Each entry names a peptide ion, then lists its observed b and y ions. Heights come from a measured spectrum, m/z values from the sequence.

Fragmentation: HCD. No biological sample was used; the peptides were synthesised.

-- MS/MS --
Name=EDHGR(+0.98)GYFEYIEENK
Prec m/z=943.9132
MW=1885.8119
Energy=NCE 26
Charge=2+
# m/e	abundance	ion
147.113	70	y1
261.156	400	y2
382.136	340	b3
390.198	220	y3
439.157	140	b4
519.241	440	y4
546.723	20	b9^2
596.242	210	b5
628.254	10	b10^2
632.325	190	y5
653.264	60	b6
749.318	40	b12^2
795.388	250	y6
816.327	110	b7
821.878	799	y13^2
870.860	80	b14^2
879.392	160	y14^2
924.431	170	y7
963.396	70	b8
1071.499	260	y8
1092.438	150	b9
1234.563	80	y9
1255.501	140	b10
1291.584	999	y10
1368.585	200	b11
1448.669	50	y11
1497.628	80	b12
1505.691	170	y12
1626.671	80	b13

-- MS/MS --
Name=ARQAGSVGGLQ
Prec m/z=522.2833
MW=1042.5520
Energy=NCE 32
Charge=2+
# m/e	abundance	ion
147.076	999	y1
260.160	200	y2
317.182	30	y3
356.204	30	b3
364.196	20	b8^2
374.203	40	y4
392.707	30	b9^2
427.241	40	b4
473.272	20	y5
484.263	30	b5
571.295	120	b6
670.363	210	b7
727.385	190	b8
784.406	949	b9
897.490	629	b10

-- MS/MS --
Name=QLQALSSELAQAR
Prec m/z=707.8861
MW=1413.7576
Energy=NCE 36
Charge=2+
# m/e	abundance	ion
175.119	140	y1
242.150	200	b2
246.156	60	y2
370.208	130	b3
374.215	60	y3
441.246	40	b4
445.252	130	y4
558.336	220	y5
687.378	120	y6
774.410	320	y7
861.442	999	y8
974.527	509	y9
1045.564	599	y10
1173.622	480	y11
1286.706	30	y12

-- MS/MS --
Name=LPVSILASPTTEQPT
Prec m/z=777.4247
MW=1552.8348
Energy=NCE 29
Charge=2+
# m/e	abundance	ion
120.066	40	y1
211.144	30	b2
217.118	999	y2
310.213	30	b3
345.177	20	y3
397.245	50	b4
510.329	80	b5
623.413	60	b6
694.450	80	b7
773.368	30	y7
781.482	90	b8
860.400	10	y8
979.582	30	b10
1080.630	10	b11
1209.672	30	b12
1337.731	90	b13

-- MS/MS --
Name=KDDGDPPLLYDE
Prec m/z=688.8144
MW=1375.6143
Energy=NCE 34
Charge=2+
# m/e	abundance	ion
148.060	579	y1
244.129	40	b2
263.087	999	y2
314.632	50	b6^2
359.156	60	b3
363.159	130	b7^2
416.178	40	b4
419.701	30	b8^2
426.151	190	y3
476.243	30	b9^2
531.205	599	b5
539.235	30	y4
557.774	20	b10^2
628.257	230	b6
725.310	40	b7
749.372	40	y6
838.394	769	b8
846.424	210	y7
951.478	669	b9
1114.542	130	b10

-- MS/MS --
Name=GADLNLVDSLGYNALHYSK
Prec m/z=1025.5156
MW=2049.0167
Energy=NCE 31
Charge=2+
# m/e	abundance	ion
129.066	100	b2
147.113	80	y1
234.145	240	y2
244.093	559	b3
357.177	230	b4
397.208	300	y3
471.220	310	b5
534.267	729	y4
584.304	350	b6
626.820	20	y11^2
647.351	200	y5
683.372	120	b7
684.333	40	y12^2
718.388	140	y6
733.867	30	y13^2
790.409	50	y14^2
798.399	50	b8
832.431	190	y7
847.431	50	y15^2
885.431	70	b9
903.973	30	y16^2
961.486	20	y17^2
995.495	170	y8
998.515	50	b10
1052.516	679	y9
1165.600	220	y10
1218.600	10	b12
1252.632	460	y11
1367.659	999	y12
1403.680	20	b14
1466.727	699	y13
1579.812	220	y14
1653.823	20	b16
1693.854	150	y15
1806.938	20	y16
1816.886	30	b17

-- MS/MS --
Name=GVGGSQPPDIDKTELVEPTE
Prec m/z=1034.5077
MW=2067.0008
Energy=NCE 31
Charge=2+
# m/e	abundance	ion
148.060	50	y1
157.097	20	b2
249.108	410	y2
271.140	30	b4
346.161	999	y3
358.172	40	b5
475.203	140	y4
486.231	100	b6
583.283	30	b7
680.336	10	b8
691.333	20	b14^2
747.875	10	b15^2
791.896	130	y14^2
795.363	10	b9
797.410	30	b16^2
861.931	10	b17^2
908.447	30	b10
960.981	30	b19^2
1023.474	30	b11
1045.541	20	y9
1151.569	20	b12
1160.568	20	y10
1273.652	20	y11
1381.659	40	b14
1485.732	30	y13
1494.743	50	b15
1582.785	170	y14
1593.812	60	b16
1722.854	100	b17

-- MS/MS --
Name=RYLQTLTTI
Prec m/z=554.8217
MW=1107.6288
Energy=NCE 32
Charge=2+
# m/e	abundance	ion
132.102	370	y1
233.150	999	y2
281.161	70	b4^2
320.172	50	b2
331.685	110	b5^2
334.197	150	y3
433.256	120	b3
438.751	200	b7^2
561.314	400	b4
662.362	819	b5
775.446	929	b6
876.494	889	b7
977.541	220	b8

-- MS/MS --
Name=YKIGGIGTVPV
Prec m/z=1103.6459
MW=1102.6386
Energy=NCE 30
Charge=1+
# m/e	abundance	ion
215.139	150	y2
292.166	110	b2
314.207	20	y3
405.250	70	b3
462.271	40	b4
519.293	90	b5
632.377	300	b6
689.398	100	b7
790.446	270	b8
889.514	999	b9
940.583	20	y10
986.567	20	b10

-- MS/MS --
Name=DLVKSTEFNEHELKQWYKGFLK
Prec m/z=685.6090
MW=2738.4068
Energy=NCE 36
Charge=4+
# m/e	abundance	ion
147.113	500	y1
229.118	999	b2
260.197	177	y2
328.187	129	b3
407.265	48	y3
464.287	258	y4
471.266	32	y7^2
526.293	113	y12^3
535.295	16	y8^2
543.314	32	b5
592.382	161	y5
599.343	32	y9^2
607.321	16	y14^3
650.812	32	b11^2
655.885	48	y10^2
699.358	16	y16^3
715.333	64	b12^2
720.406	48	y11^2
733.041	16	y17^3
755.445	129	y6
762.051	64	y18^3
771.875	32	b13^2
773.404	64	b7
788.935	81	y12^2
804.750	81	y19^3
827.413	16	b20^3
835.923	16	b14^2
853.457	32	y13^2
910.478	48	y14^2
920.472	16	b8
941.524	81	y7
984.012	32	y15^2
1048.534	32	y16^2
1069.583	64	y8
1099.057	16	y17^2
1142.573	48	y18^2

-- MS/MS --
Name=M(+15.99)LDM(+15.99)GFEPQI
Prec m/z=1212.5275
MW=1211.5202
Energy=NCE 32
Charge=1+
# m/e	abundance	ion
260.160	160	y2
261.127	230	b2
357.213	999	y3
376.154	390	b3
486.256	80	y4
523.189	220	b4
580.211	220	b5
727.279	300	b6
856.322	290	b7

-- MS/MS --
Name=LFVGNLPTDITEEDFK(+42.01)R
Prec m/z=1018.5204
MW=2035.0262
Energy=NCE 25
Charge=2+
# m/e	abundance	ion
175.119	40	y1
261.160	110	b2
345.224	30	y2
360.228	30	b3
417.250	30	b4
492.293	50	y3
531.293	90	b5
607.320	50	y4
644.377	260	b6
696.836	110	y11^2
736.362	40	y5
753.378	40	y12^2
838.910	40	y14^2
865.405	50	y6
888.444	110	y15^2
957.504	20	b9
966.453	150	y7
1070.588	30	b10
1079.537	70	y8
1194.564	40	y9
1295.611	30	y10
1392.664	999	y11
1505.748	70	y12
1619.791	20	y13
1676.813	40	y14